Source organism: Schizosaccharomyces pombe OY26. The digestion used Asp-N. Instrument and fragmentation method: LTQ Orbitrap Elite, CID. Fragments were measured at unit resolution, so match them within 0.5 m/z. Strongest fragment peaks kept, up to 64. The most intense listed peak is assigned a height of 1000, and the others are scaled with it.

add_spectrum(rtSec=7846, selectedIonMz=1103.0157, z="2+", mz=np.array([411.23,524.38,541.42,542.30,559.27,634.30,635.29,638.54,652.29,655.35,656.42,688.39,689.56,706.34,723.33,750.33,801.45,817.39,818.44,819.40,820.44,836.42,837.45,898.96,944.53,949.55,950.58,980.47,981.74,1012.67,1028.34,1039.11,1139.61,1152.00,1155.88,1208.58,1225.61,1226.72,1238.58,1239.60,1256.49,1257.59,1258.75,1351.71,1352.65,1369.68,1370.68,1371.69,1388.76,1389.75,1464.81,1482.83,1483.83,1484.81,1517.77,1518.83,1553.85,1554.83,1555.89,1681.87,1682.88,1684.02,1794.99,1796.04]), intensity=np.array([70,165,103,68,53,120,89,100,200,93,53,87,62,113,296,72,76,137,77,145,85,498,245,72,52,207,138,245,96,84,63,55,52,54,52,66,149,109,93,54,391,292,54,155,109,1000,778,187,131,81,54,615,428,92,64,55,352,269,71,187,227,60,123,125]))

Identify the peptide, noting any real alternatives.
#1 DDKTVEEYEFILAQIDNY, probability 99%

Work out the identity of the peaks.
1369.68 b11, 1370.68 b11 13C, 1482.83 b12, 836.42 y7, 1483.83 b12 13C, 1256.49 b10, 1553.85 b13, 723.33 y6, 1257.59 b10 13C, 1554.83 b13 13C, 980.47 b8, 837.45 y7 13C, 1682.88 b14 13C, 949.55 y8, 652.29 y5, 1681.87 b14, 524.38 y4, 1351.71 b11-H2O, 1225.61 y10, 819.40 y7-NH3, 950.58 y8 13C, 817.39 b7, 1388.76 y11, 1796.04 b15 13C, 1794.99 b15, 634.30 y5-H2O, 706.34 y6-NH3, 1226.72 y10 13C, 541.42 b5-H2O, 1238.58 b10-H2O, 688.39 b6, 820.44 y7-NH3 13C, 1012.67 b17 2+, 1389.75 y11 13C, 411.23 y3, 1208.58 y10-NH3, 1517.77 y12, 1518.83 y12 13C, 1464.81 b12-H2O, 559.27 b5